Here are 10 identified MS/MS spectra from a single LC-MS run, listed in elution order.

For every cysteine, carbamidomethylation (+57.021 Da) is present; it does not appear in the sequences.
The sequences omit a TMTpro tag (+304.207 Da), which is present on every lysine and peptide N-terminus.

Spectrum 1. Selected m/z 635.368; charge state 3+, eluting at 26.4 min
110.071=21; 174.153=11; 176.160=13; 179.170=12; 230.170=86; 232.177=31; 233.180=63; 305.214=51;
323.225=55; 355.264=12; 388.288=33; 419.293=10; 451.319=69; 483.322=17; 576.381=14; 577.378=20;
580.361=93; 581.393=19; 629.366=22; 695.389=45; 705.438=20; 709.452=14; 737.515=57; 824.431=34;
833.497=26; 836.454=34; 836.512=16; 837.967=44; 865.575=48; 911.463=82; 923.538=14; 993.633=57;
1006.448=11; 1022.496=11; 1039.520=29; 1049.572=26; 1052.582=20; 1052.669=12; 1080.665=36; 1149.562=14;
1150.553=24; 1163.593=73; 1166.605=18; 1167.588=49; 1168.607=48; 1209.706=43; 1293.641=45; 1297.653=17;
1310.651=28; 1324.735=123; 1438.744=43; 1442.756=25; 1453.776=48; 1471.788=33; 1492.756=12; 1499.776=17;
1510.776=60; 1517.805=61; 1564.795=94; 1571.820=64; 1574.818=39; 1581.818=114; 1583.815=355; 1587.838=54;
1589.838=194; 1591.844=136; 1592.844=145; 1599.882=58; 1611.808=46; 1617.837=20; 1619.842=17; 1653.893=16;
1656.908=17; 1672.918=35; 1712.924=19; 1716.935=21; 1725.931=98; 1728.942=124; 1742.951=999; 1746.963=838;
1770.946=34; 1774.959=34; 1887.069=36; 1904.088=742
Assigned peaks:
- intact tag, 305.214
- y1, 451.319
- y2, 580.361
- precursor-18^3, 629.366
- y3, 695.389
- b1, 737.515
- y4, 824.431
- b2, 865.575
- y5, 911.463
- b3, 993.633
- y6-17, 1022.496
- y6, 1039.520
- a4, 1052.669
- b4, 1080.665
- y7-18, 1149.562
- y7-17, 1150.553
- y7, 1167.588
- b5, 1209.706
- b6, 1324.735
- b7, 1453.776
- precursor, 1904.088
Leading candidate: KQQSEDEK (90%)
Share of listed intensity explained: 26% | Bond coverage: 7 of 7 | Measured neutral mass: 1903.082 Da | Residues the ladder does not order: none

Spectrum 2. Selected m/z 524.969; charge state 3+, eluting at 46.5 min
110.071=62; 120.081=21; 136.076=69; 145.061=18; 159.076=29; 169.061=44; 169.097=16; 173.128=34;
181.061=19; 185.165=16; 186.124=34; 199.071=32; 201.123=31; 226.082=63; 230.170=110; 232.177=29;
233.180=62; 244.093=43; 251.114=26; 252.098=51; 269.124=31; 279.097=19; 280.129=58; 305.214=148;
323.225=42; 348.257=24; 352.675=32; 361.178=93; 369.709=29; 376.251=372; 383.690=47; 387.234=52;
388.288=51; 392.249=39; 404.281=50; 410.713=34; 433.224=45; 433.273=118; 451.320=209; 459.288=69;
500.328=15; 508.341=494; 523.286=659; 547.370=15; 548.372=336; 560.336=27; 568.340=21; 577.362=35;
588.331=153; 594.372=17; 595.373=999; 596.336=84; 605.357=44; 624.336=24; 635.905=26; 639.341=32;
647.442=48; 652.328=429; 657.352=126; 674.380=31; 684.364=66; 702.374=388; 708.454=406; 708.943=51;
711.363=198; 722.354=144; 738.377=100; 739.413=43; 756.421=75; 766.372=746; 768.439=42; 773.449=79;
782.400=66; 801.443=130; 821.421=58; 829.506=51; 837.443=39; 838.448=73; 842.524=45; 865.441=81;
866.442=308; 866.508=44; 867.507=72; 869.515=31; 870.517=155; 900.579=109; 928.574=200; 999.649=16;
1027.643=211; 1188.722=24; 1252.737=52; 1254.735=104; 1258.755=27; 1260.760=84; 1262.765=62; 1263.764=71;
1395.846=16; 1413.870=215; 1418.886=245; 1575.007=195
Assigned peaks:
- int SG, 145.061
- int LS-28, 173.128
- int LS, 201.123
- int EN-18, 226.082
- int EN, 244.093
- intact tag, 305.214
- a1, 348.257
- b1, 376.251
- y1, 451.320
- b2-64, 459.288
- y2, 508.341
- b2, 523.286
- y3-18, 577.362
- b3-64, 588.331
- y3, 595.373
- a3, 624.336
- b3, 652.328
- b4-64, 702.374
- y4, 708.454
- a4, 738.377
- b4, 766.372
- b5-64, 801.443
- a5, 837.443
- b5, 865.441
Leading candidate: AM[+15.9949]ENVLSGK (99%)
Share of listed intensity explained: 51% | Bond coverage: 8 of 8 | Measured neutral mass: 1571.885 Da | Residues the ladder does not order: none

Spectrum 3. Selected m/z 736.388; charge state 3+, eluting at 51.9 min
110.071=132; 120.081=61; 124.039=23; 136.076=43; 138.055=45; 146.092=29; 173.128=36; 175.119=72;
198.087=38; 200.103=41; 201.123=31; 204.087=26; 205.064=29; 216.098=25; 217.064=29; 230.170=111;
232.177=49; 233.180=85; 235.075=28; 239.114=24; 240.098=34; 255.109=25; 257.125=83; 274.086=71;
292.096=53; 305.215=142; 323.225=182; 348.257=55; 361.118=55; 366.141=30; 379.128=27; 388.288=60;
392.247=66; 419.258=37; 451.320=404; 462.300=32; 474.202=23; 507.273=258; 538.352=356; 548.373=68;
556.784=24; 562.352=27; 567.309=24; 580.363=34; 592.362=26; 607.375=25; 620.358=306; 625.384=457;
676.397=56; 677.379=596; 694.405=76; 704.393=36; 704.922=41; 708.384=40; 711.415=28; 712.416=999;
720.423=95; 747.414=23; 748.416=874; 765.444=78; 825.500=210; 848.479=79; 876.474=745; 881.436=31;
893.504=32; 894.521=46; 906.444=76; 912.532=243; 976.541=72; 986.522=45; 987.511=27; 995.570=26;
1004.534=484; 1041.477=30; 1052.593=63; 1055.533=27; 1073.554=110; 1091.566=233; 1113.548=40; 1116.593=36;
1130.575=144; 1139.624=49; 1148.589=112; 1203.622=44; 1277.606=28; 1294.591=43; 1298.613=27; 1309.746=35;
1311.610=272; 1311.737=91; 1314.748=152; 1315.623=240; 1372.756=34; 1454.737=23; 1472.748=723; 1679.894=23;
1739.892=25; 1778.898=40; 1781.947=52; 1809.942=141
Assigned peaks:
- int SL-28, 173.128
- int QS-18, 198.087
- int AQ, 200.103
- int SL, 201.123
- int GM[+15.9949], 205.064
- int QS, 216.098
- int M[+15.9949]S-18, 217.064
- int M[+15.9949]S, 235.075
- int QQ, 257.125
- int SGM[+15.9949]-18, 274.086
- int SGM[+15.9949], 292.096
- intact tag, 305.215
- int SGM[+15.9949]S, 379.128
- b1, 392.247
- y1, 451.320
- b2, 507.273
- y2, 538.352
- a3, 592.362
- y3-18, 607.375
- b3, 620.358
- y3, 625.384
- b4, 677.379
- y4-18, 694.405
- y4, 712.416
- a5, 720.423
- b5, 748.416
- y5, 825.500
- a6, 848.479
- b6, 876.474
- y6-18, 894.521
- y6, 912.532
- a7, 976.541
- b7-18, 986.522
- b7-17, 987.511
- y7-64, 995.570
- b7, 1004.534
- y8-64, 1052.593
- b8-18, 1073.554
- b8, 1091.566
- y8, 1116.593
- b9-18, 1130.575
- y9-64, 1139.624
- b9, 1148.589
- y9, 1203.622
- b10-18, 1277.606
Leading candidate: SDIGAQQSGM[+15.9949]SLSSSK (99%)
Share of listed intensity explained: 67% | Bond coverage: 15 of 15 | Measured neutral mass: 2206.142 Da | Residues the ladder does not order: none

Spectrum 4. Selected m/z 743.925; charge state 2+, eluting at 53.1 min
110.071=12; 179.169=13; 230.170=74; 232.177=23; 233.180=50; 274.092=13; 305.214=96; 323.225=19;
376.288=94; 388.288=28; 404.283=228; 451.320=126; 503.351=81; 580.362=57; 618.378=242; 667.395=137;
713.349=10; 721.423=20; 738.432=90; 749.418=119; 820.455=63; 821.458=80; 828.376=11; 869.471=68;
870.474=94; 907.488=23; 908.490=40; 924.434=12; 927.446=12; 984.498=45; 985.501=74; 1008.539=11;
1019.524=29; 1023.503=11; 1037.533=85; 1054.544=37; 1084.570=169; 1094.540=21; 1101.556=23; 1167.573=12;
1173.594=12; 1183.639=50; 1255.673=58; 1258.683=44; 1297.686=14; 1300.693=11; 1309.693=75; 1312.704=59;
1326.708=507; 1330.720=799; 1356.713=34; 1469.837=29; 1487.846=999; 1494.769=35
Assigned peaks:
- intact tag, 305.214
- a1, 376.288
- b1, 404.283
- y1, 451.320
- b2, 503.351
- y2, 580.362
- b3, 618.378
- y3, 667.395
- a4, 721.423
- y4, 738.432
- b4, 749.418
- b5, 820.455
- y5, 869.471
- b6, 907.488
- y6, 984.498
Leading candidate: VVDMASEK (99%)
Share of listed intensity explained: 29% | Bond coverage: 7 of 7 | Measured neutral mass: 1485.835 Da | Residues the ladder does not order: none

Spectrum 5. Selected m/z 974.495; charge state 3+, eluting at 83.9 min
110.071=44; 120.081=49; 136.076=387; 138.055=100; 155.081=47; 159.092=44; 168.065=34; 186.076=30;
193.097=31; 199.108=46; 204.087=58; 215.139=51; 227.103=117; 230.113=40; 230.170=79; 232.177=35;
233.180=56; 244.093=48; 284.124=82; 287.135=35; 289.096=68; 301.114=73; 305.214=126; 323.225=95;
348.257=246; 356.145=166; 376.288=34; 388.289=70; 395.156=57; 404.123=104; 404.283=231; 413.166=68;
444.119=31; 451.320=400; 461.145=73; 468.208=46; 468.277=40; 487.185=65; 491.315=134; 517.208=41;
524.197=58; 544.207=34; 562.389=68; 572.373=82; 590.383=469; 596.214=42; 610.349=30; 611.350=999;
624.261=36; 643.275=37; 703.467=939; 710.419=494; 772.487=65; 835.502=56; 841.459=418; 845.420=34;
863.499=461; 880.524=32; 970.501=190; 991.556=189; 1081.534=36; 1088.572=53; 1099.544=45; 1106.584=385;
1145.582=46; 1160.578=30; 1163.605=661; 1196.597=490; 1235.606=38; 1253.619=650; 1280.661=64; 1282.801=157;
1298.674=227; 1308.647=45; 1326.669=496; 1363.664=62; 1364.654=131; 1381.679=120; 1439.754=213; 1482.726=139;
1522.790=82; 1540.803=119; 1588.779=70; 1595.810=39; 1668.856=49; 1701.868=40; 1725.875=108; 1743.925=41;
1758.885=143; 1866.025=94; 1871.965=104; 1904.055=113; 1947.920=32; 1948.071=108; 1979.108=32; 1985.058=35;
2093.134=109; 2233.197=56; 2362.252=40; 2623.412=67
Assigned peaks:
- Y immonium, 136.076
- int GP, 155.081
- int PE-28, 199.108
- int LT, 215.139
- int PE, 227.103
- int TQ, 230.113
- int QD, 244.093
- int GPE, 284.124
- int TQG, 287.135
- int CQ, 289.096
- int QDG, 301.114
- intact tag, 305.214
- int PEE, 356.145
- a1, 376.288
- int CQD, 404.123
- b1, 404.283
- int GPEE, 413.166
- y1, 451.320
- int CQDG, 461.145
- int PEEM, 487.185
- b2, 491.315
- int LCQD, 517.208
- a3, 562.389
- b3-18, 572.373
- b3, 590.383
- y2, 611.350
- b4, 703.467
- y3, 710.419
- a5, 835.502
- y4, 841.459
- b5, 863.499
- y5, 970.501
- b6, 991.556
- y6-18, 1081.534
- b7-18, 1088.572
- y6, 1099.544
- b7, 1106.584
- b8, 1163.605
- y7, 1196.597
- y8-18, 1235.606
- y8, 1253.619
- a9, 1298.674
- b9-18, 1308.647
- b9, 1326.669
- y9-18, 1363.664
- y9-17, 1364.654
- y9, 1381.679
- b10, 1439.754
- y10, 1482.726
- b11-18, 1522.790
- b11, 1540.803
- y11, 1595.810
- b12, 1668.856
- b13, 1725.875
- y12, 1758.885
Leading candidate: VSVLCQDGYLTQGPEEMVCK (99%)
Share of listed intensity explained: 80% | Bond coverage: 19 of 19 | Measured neutral mass: 2920.463 Da | Residues the ladder does not order: none

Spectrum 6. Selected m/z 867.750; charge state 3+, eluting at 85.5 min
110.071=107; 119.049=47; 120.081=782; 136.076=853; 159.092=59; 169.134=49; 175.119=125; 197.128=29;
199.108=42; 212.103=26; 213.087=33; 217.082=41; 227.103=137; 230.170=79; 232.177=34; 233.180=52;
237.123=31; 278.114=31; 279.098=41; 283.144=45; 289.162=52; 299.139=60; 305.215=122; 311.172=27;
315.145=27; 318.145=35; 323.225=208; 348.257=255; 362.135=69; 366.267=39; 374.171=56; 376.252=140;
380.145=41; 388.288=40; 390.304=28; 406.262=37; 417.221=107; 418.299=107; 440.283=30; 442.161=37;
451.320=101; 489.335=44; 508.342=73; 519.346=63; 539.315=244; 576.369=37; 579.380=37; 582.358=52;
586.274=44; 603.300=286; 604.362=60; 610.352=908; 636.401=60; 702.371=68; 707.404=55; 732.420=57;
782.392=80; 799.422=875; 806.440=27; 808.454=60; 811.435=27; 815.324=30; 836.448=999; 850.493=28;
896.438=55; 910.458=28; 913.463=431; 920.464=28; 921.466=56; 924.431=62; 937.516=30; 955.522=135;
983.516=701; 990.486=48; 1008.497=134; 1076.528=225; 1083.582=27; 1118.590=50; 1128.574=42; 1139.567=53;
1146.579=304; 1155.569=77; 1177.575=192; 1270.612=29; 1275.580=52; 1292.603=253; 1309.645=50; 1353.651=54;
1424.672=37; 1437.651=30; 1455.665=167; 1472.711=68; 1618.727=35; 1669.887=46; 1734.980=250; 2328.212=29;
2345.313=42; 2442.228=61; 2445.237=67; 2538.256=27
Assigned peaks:
- F immonium, 120.081
- Y immonium, 136.076
- W immonium, 159.092
- int PV-28, 169.134
- y1, 175.119
- int PV, 197.128
- int PE-28, 199.108
- int NP, 212.103
- int DT, 217.082
- int PE, 227.103
- int YN, 278.114
- int YD, 279.098
- y2, 289.162
- intact tag, 305.215
- int NPV, 311.172
- int WQ, 315.145
- a1, 348.257
- int YDT-18, 362.135
- int PEF, 374.171
- b1, 376.252
- int YDT, 380.145
- y3, 417.221
- int YYD, 442.161
- b2, 539.315
- a3, 582.358
- y4-17, 586.274
- y4, 603.300
- b3, 610.352
- y5, 702.371
- b4, 707.404
- y6-17, 782.392
- y6, 799.422
- a5, 808.454
- int PEFYYD, 815.324
- b5, 836.448
- y7-17, 896.438
- y7, 913.463
- a6, 955.522
- b6, 983.516
- y8, 1076.528
- a7, 1118.590
- b7-18, 1128.574
- b7, 1146.579
- y9, 1177.575
- y10-17, 1275.580
- y10, 1292.603
- b8, 1309.645
- b9, 1424.672
- y11-18, 1437.651
- y11, 1455.665
- y12, 1618.727
Leading candidate: AYAPEFYYDTYNPVWQNR (99%)
Share of listed intensity explained: 77% | Bond coverage: 17 of 17 | Measured neutral mass: 2600.228 Da | Residues the ladder does not order: none

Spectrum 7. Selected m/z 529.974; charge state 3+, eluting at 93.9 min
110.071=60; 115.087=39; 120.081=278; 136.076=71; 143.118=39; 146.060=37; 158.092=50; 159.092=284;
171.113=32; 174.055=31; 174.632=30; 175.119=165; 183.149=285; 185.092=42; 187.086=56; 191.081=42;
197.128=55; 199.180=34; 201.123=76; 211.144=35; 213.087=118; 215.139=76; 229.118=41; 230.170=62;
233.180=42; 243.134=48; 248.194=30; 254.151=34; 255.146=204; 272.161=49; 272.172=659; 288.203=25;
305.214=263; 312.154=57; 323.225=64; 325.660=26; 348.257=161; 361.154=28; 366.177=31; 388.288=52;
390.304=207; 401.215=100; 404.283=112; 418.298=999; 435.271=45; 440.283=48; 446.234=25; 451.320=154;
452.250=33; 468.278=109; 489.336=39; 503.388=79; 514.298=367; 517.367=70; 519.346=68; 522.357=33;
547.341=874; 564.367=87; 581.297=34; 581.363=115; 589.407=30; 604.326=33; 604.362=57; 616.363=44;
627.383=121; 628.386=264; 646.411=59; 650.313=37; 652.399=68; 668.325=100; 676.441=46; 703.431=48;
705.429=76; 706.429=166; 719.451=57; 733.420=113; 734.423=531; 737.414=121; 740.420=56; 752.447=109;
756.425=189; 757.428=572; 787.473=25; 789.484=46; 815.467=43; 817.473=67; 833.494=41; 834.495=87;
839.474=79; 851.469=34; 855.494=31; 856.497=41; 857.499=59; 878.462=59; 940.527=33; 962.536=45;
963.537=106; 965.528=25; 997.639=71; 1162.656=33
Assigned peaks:
- y1-17, 158.092
- W immonium, 159.092
- y1, 175.119
- int VE-28, 201.123
- int EI-28, 215.139
- int VE, 229.118
- int EI, 243.134
- y2-17, 255.146
- y2, 272.172
- intact tag, 305.214
- a1, 390.304
- y3, 401.215
- b1, 418.298
- y4, 514.298
- a2, 519.346
- b2, 547.341
- y5, 627.383
- a3, 705.429
- b3, 733.420
- y6, 756.425
- y7, 855.494
Leading candidate: LEWVEIIEPR (99%)
Share of listed intensity explained: 45% | Bond coverage: 9 of 9 | Measured neutral mass: 1586.900 Da | Residues the ladder does not order: none

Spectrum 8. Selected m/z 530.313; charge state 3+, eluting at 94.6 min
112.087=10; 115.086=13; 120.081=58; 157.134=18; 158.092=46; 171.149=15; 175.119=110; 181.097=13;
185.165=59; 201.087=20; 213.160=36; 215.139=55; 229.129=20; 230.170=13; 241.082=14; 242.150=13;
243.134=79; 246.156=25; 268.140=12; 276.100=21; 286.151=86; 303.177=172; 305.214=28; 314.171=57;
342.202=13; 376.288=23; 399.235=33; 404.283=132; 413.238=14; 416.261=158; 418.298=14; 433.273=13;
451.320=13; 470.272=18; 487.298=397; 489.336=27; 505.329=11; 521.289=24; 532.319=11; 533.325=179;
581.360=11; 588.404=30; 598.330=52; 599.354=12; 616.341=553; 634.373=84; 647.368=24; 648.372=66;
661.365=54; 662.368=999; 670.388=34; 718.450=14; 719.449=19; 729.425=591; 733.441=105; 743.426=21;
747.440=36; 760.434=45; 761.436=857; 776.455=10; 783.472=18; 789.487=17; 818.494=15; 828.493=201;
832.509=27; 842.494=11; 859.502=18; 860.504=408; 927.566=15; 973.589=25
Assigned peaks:
- R-17 immonium, 112.087
- y1-17, 158.092
- y1, 175.119
- int VL-28, 185.165
- int EA, 201.087
- int VL, 213.160
- int LE-28, 215.139
- y2-17, 229.129
- int AIG, 242.150
- int LE, 243.134
- y2, 246.156
- y3-17, 286.151
- y3, 303.177
- intact tag, 305.214
- int LEA, 314.171
- int VLE, 342.202
- a1, 376.288
- y4-17, 399.235
- b1, 404.283
- int VLEA, 413.238
- y4, 416.261
- y5-17, 470.272
- y5, 487.298
- a2, 505.329
- b2, 533.325
- y6-18, 598.330
- y6, 616.341
- a3, 634.373
- b3, 662.368
- y7, 729.425
- a4, 733.441
- b4-18, 743.426
- b4, 761.436
- y8, 828.493
- a5, 832.509
- b5-18, 842.494
- b5, 860.504
- y9, 927.566
- b6, 973.589
Leading candidate: VEEVVLEAIGAR (99%)
Share of listed intensity explained: 89% | Bond coverage: 11 of 11 | Measured neutral mass: 1587.917 Da | Residues the ladder does not order: none

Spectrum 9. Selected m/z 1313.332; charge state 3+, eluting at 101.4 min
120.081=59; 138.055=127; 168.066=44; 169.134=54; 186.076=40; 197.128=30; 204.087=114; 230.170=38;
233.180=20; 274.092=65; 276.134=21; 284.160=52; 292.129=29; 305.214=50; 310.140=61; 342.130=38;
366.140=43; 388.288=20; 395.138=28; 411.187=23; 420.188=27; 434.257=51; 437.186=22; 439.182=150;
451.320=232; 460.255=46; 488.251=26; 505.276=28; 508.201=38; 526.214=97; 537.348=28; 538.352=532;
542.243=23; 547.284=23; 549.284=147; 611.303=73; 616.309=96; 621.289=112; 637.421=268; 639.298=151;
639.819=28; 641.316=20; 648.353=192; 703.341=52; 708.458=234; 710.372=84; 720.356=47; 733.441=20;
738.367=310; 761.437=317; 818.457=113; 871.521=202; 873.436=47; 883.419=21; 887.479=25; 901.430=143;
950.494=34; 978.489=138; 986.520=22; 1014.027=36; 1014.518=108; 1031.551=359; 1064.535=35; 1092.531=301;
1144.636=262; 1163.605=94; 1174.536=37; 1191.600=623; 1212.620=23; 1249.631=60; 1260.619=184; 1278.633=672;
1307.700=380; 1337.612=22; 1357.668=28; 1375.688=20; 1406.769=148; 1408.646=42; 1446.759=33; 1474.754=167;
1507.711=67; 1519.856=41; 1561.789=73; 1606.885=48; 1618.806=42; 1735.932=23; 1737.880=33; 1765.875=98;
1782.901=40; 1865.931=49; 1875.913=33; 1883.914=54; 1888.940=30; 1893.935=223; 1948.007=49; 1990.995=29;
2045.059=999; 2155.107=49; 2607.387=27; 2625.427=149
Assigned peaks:
- F immonium, 120.081
- int PV-28, 169.134
- int PV, 197.128
- int FQ, 276.134
- int VSP, 284.160
- int SGF, 292.129
- intact tag, 305.214
- int PPD, 310.140
- int PDE, 342.130
- int CYA, 395.138
- int SGFQ, 420.188
- b1, 434.257
- int YLC, 437.186
- int PPDE, 439.182
- y1, 451.320
- int PVSGF, 488.251
- int PPDES, 526.214
- y2, 538.352
- int PDESL, 542.243
- b2, 549.284
- int PVSGFQ, 616.309
- y3, 637.421
- int PPDESL, 639.298
- int PDESLV, 641.316
- b3, 648.353
- y4, 708.458
- a4, 733.441
- b4, 761.437
- b5, 818.457
- y5, 871.521
- a6, 950.494
- b6, 978.489
- y15-18^2, 1014.027
- y6-17, 1014.518
- y6, 1031.551
- a7, 1064.535
- b7, 1092.531
- y7, 1144.636
- a8, 1163.605
- b8, 1191.600
- b9-18, 1260.619
- b9, 1278.633
- y8, 1307.700
- b10-18, 1357.668
- b10, 1375.688
- y9, 1406.769
- a11, 1446.759
- b11, 1474.754
- y10, 1519.856
- b12, 1561.789
- y11, 1606.885
- b13, 1618.806
- y12, 1735.932
- a14, 1737.880
- b14, 1765.875
- a15, 1865.931
- b15-18, 1875.913
- b15, 1893.935
- y14, 1948.007
- b16, 1990.995
- y15, 2045.059
- y16-18, 2155.107
Leading candidate: EDVLGCNVSPVSGFQPPDESLVYLCYAVSK (99%)
Share of listed intensity explained: 80% | Bond coverage: 28 of 29 | Measured neutral mass: 3936.974 Da | Residues the ladder does not order: P17-D18

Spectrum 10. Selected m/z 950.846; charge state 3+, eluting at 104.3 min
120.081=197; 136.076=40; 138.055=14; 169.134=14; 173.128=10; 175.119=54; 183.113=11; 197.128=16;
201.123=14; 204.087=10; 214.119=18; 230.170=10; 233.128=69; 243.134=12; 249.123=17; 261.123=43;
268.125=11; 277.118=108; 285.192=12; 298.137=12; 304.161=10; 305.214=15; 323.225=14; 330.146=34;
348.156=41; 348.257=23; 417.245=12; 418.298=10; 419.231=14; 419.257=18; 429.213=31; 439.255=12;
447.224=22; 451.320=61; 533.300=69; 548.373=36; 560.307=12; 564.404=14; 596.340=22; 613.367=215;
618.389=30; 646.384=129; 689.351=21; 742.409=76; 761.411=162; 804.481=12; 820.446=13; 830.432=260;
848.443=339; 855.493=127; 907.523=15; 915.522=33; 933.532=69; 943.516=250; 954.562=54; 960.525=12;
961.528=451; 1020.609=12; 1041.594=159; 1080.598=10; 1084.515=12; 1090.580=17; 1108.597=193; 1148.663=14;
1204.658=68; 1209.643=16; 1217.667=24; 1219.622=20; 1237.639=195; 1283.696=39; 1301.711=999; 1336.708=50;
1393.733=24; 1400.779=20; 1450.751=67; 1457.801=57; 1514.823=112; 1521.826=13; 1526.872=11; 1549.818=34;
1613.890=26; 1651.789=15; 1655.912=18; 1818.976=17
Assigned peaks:
- F immonium, 120.081
- Y immonium, 136.076
- int VP-28, 169.134
- int SI-28, 173.128
- y1, 175.119
- int SI-18, 183.113
- int VP, 197.128
- int SI, 201.123
- int VGG, 214.119
- int PY-28, 233.128
- int LE, 243.134
- int FE-28, 249.123
- int PY, 261.123
- int FE, 277.118
- y2, 304.161
- intact tag, 305.214
- int PYS-18, 330.146
- int PYS, 348.156
- y3, 417.245
- b1, 419.257
- int VLEP, 439.255
- int VPYS, 447.224
- b2, 533.300
- int PYSVL, 560.307
- y5-17, 596.340
- y5, 613.367
- a3, 618.389
- b3, 646.384
- int PYSVLE, 689.351
- y6, 742.409
- b4, 761.411
- a5, 820.446
- b5-18, 830.432
- b5, 848.443
- y7, 855.493
- a6, 933.532
- b6-18, 943.516
- y8, 954.562
- b6, 961.528
- y9, 1041.594
- a7, 1080.598
- b7-18, 1090.580
- b7, 1108.597
- y10, 1204.658
- a8, 1209.643
- b8-18, 1219.622
- b8, 1237.639
- y11-18, 1283.696
- y11, 1301.711
- b9, 1336.708
- b10, 1393.733
- y12, 1400.779
- b11, 1450.751
- y13, 1457.801
- y14, 1514.823
- a12, 1521.826
- b12, 1549.818
- y15, 1613.890
Leading candidate: NNIDSIFEVGGVPYSVLEPVLER (99%)
Share of listed intensity explained: 92% | Bond coverage: 21 of 22 | Measured neutral mass: 2849.516 Da | Residues the ladder does not order: P19-V20

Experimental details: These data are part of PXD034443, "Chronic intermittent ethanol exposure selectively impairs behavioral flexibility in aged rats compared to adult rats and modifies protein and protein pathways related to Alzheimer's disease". Sample species: Rattus norvegicus. Hippocampus homogenized in 8 M urea/HEPES by sonication, reduced with TCEP, alkylated with iodoacetamide, trypsin digested; TMTpro labelled, fractionated, phosphopeptides enriched for phospho runs; analysed on Q Exactive HF. Experimental condition: material: hippocampus; time: aged (70 weeks old at start); tmt mix: ethanol gavage and water gavage rats; fraction: 2. The sample was digested using trypsin. Instrument used: Q Exactive HF.